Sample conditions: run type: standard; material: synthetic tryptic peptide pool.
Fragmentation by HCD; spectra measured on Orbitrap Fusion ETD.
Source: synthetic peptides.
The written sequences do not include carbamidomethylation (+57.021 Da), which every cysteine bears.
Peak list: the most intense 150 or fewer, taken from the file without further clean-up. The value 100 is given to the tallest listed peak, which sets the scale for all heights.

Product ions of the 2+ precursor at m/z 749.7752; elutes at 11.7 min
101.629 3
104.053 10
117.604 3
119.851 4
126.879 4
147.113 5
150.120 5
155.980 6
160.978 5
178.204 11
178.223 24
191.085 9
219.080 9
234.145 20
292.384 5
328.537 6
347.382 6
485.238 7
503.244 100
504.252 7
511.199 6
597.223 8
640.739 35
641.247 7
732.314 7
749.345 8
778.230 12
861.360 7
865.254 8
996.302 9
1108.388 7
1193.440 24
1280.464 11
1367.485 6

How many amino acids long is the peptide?
Residues: 14.

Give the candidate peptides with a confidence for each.
MSSN(+0.98)GCENDPGDSK
Estimated probability: 98%
Runners-up: none in contention

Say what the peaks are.
104.053 immonium M
147.113 y(1)
191.085 a(2)
219.080 b(2)
234.145 y(2)
485.238 y(5)-H2O
503.244 y(5)
504.252 y(5) isotope
511.199 y(9)++
597.223 y(11)++
640.739 y(12)++
641.247 y(12)++ isotope
732.314 y(7)
861.360 y(8)
996.302 b(9)
1193.440 y(11)
1280.464 y(12)
1367.485 y(13)

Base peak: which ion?
The annotation at m/z 503.244 is y(5), which stands for the last 5 residues (PGDSK), charge 1+.

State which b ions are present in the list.
b2 and b9.